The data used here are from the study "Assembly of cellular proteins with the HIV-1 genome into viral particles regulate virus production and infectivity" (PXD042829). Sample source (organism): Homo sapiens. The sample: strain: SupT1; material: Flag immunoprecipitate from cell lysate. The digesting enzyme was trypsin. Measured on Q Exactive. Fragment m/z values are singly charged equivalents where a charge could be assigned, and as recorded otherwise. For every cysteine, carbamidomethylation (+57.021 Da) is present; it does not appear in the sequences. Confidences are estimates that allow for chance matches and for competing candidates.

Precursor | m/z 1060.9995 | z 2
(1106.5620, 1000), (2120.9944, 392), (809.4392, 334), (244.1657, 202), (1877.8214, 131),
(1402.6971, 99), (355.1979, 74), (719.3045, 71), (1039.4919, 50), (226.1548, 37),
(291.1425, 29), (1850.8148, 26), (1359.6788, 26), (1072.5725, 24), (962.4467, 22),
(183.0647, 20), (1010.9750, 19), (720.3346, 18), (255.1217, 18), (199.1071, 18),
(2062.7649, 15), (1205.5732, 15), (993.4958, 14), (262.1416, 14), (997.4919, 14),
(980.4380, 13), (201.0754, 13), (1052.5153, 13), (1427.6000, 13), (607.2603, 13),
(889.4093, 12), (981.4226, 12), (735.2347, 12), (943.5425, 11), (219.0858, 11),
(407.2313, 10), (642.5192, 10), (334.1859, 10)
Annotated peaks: 244.1657: y2 +PK, 719.3045: y6, 199.1071: b2 +TP, 943.5425: b9, 1072.5725: b10 +E, 1402.6971: b14, 1877.8214: b18, 226.1548: y2-H2O, 355.1979: y3-H2O, 2120.9944: prec
Assignment: TPPPRPSPLEAGSDGCEEPK - highly likely
PTMs: only the fixed ones
Calculated mass: 2119.9844 Da
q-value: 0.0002
Protein match: Spindlin interactor and repressor of chromatin-binding protein (SPINDOC, Q9BUA3)
Protein positions: 49-68
Protein's organism: Homo sapiens
Measured neutral mass: 2119.984 Da
Residues the ladder does not order: T1-P2, P3-L9, A11-D14, G15-E18, P19-K20